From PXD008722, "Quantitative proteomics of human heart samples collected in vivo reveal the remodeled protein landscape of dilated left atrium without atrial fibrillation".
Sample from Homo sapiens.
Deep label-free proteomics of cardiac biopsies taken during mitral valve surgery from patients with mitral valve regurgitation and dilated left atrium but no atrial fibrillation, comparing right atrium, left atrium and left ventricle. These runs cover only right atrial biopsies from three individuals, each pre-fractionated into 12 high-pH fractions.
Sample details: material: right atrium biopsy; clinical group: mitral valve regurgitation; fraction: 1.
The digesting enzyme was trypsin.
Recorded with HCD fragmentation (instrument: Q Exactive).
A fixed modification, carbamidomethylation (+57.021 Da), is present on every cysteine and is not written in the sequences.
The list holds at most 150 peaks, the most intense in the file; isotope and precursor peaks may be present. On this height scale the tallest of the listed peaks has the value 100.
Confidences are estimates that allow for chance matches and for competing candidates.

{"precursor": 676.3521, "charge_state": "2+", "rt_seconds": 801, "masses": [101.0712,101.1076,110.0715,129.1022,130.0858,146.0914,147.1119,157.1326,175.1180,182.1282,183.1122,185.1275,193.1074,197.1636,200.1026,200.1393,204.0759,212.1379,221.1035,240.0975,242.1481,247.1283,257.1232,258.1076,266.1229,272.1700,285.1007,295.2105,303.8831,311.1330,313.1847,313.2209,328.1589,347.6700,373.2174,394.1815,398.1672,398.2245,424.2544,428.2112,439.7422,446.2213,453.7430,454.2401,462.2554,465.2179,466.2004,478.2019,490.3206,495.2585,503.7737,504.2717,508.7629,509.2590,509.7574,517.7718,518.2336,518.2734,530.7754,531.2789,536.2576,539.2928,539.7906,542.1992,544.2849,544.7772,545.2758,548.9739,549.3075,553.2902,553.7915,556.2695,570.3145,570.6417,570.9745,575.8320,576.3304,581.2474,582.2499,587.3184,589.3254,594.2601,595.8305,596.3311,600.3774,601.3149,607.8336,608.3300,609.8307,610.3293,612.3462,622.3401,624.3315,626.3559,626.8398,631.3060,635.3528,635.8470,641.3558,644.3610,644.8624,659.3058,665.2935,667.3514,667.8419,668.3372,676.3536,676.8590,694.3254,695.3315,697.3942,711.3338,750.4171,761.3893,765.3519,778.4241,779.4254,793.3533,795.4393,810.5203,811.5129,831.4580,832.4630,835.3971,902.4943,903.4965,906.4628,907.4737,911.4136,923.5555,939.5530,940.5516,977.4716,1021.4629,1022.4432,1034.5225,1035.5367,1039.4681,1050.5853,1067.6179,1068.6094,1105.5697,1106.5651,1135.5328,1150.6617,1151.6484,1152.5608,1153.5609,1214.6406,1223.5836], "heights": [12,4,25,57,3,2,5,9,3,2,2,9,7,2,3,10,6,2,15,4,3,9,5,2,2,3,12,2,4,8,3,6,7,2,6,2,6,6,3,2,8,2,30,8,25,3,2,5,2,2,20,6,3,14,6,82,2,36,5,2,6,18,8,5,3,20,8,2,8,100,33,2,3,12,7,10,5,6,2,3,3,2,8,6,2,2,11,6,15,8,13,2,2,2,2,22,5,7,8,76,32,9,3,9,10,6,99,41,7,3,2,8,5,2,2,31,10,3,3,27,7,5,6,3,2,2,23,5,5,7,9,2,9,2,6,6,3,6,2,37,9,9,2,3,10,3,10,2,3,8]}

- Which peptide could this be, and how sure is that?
  KALQEAHQQALD
Chance of being right: 0.99

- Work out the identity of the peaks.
  b10 2+ (553.2902); b9 2+ (517.7718); b9 2+ iso1 (518.2734); b10 2+ iso1 (553.7915); b7 (778.4241); b8 2+ (453.7430); imm(H) (110.0715); b8 (906.4628); b10-NH3 2+ (544.7772); b11 2+ (609.8307); b9-NH3 2+ (509.2590); imm(Q) (101.0712); y10 (1152.5608); b7 iso1 (779.4254); precursor-NH3 2+ (667.8419); b2 (200.1393); y2 (247.1283); precursor-H2O 2+ (667.3514); b10 (1105.5697); internal AL (185.1275); internal AL-CO (157.1326); b6 (641.3558); y11 (1223.5836); b11 2+ iso1 (610.3293); b10-NH3 2+ iso1 (545.2758); y6 (711.3338); internal QQA (328.1589); y6-NH3 (694.3254); b3 (313.2209); b9 (1034.5225); y9 (1039.4681); y9-NH3 (1022.4432); b9-NH3 2+ iso1 (509.7574); a7 (750.4171); y8 (911.4136); internal QQ (257.1232); b8 iso1 (907.4737); internal QE-H2O (240.0975); a1 (101.1076); b9-H2O 2+ (508.7629); b5 (570.3145); internal ALQ (313.1847); internal QA (200.1026); internal LQ (242.1481); y10-NH3 (1135.5328); y6-NH3 iso1 (695.3315); b4-NH3 (424.2544); b10-H2O 2+ (544.2849); internal AHQQ (465.2179); b3-H2O (295.2105); y4-H2O (428.2112); b6-NH3 (624.3315); y5-H2O (556.2695); internal HQ (266.1229); y4 (446.2213); b11-NH3 2+ (601.3149); internal HQQ (394.1815); b7-NH3 (761.3893); y10 iso1 (1153.5609); y9-H2O (1021.4629); internal QE (258.1076); b10 iso1 (1106.5651); y7-NH3 (765.3519); internal QEAH (466.2004); b2-NH3 (183.1122); b2-H2O (182.1282)

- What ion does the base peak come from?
  The peak at m/z 553.2902 is b10 2+: the first 10 residues (KALQEAHQQA), charge 2+.

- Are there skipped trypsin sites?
  1 left uncut: after K1.

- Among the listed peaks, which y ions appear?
  y2, y4, y6, y8, y9, y10 and y11.